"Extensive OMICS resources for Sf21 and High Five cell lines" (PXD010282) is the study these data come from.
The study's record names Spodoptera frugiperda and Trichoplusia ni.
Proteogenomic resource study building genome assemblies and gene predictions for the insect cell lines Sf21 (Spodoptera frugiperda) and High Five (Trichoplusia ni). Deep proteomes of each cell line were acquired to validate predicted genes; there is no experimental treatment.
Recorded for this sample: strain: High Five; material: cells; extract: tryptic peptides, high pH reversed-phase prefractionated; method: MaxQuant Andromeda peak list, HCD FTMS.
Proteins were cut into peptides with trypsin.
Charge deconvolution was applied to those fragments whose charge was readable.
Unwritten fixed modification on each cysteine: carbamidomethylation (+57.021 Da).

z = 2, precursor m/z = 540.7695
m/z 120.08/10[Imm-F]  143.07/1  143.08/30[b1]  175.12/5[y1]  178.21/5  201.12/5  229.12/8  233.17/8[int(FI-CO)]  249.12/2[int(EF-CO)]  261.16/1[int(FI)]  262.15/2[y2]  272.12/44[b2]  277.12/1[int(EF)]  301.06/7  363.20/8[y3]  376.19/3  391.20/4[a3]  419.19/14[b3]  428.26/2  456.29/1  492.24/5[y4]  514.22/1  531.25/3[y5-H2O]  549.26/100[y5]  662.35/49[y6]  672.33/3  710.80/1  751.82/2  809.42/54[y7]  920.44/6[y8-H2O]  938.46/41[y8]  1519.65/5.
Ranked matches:
1. [Carbamyl]-VEFIGETSR | 0.80